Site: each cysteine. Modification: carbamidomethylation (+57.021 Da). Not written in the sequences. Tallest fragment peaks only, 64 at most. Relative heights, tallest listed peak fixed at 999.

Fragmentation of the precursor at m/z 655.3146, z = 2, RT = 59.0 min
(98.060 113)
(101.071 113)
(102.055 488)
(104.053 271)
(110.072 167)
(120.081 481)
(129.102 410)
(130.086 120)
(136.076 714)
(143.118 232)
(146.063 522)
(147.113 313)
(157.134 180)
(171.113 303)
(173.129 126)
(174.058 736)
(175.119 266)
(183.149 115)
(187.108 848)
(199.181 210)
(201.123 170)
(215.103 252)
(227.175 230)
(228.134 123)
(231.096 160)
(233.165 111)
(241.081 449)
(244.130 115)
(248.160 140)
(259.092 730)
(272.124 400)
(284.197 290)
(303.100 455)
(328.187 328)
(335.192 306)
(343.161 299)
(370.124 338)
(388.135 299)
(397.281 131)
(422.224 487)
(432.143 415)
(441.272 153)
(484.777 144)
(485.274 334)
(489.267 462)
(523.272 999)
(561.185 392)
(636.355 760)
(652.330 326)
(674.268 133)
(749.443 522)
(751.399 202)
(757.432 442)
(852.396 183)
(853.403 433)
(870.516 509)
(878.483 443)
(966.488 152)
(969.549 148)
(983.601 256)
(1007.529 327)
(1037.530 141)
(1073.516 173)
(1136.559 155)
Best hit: (ac)-MEEELLTSSTK (prob. 0.99)
Elemental formula: C54H92N12O23S
Calculated mass: 1308.6119 Da
Protein: Protein RER1 (PSYICH_LOCUS1806, A0A9P0CK31)
Residues: 1-11
Protein's organism: Psylliodes chrysocephalus
Measured neutral mass: 1308.615 Da
What each peak is: imm(E) 102.055; imm(M) 104.053; y1-H2O 129.102; y1-NH3 130.086; a1 146.063; y1 147.113; b1 174.058; y2 248.160; b2 303.100; y3 335.192; int EEE-H2O 370.124; int EEE 388.135; y4 422.224; b3 432.143; y5 523.272; b4 561.185; y6 636.355; b5 674.268; y7 749.443; y8 878.483; y9 1007.529; y10 1136.559

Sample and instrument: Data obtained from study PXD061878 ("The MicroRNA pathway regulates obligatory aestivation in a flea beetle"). The sample analysed here came from Psylliodes chrysocephalus. The sample: material: whole body, adult females (pool of 4). Digested with trypsin. Spectra from Q Exactive, fragmentation method HCD.